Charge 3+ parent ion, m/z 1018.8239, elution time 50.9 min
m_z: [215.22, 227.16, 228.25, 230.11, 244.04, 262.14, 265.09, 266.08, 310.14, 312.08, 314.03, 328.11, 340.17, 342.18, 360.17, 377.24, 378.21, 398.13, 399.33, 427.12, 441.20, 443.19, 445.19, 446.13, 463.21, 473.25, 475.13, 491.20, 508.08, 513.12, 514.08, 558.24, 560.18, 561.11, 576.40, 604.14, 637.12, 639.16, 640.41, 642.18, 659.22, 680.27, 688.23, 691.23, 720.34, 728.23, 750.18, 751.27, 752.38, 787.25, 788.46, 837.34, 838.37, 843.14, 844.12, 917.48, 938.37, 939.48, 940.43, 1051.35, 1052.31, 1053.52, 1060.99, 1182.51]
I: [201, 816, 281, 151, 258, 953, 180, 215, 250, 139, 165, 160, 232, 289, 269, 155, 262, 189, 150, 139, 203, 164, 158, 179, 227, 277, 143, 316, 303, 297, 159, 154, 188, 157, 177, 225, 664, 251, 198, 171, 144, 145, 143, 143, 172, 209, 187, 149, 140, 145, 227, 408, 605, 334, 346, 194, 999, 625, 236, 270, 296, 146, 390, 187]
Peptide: LLTYLTTEPSVNDSQDPEITSIEMDSR
Confidence in the match: very strong
Other contenders: n/a
Modifications: none | Molecular formula: C129H208N32O51S | Monoisotopic mass: 3053.4387 Da | Mass error: +3.7 ppm | Bonds covered: 11 of 26 | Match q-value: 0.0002 | Protein's organism: Bacillus subtilis | Stretches of unproven order: L5-E18, S26-R27
Peak labels: 262.14 is y2 +SR, 377.24 is y3 +D, 508.08 is y4 +M, 637.12 is y5 +E, 750.18 is y6 +I, 837.34 is y7 +S, 938.37 is y8 +T, 1051.35 is y9 +I, 227.16 is b2 +LL, 328.11 is b3 +T, 491.20 is b4 +Y, 244.04 is y2-H2O, 310.14 is b3-H2O, 473.25 is b4-H2O, 917.48 is b8-H2O, 463.21 is a4, 939.48 is y8 13C

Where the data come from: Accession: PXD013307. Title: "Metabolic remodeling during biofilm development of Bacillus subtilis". Sample species: Bacillus subtilis subsp. subtilis NCIB 3610 = ATCC 6051 = DSM 10. The sample: strain: NCIB 3610; material: pellicle biofilm cells; time: 32 h. Enzymatic digestion was performed using trypsin. The fragmentation method was HCD. Fragments were measured at unit resolution, so match them within 0.5 m/z.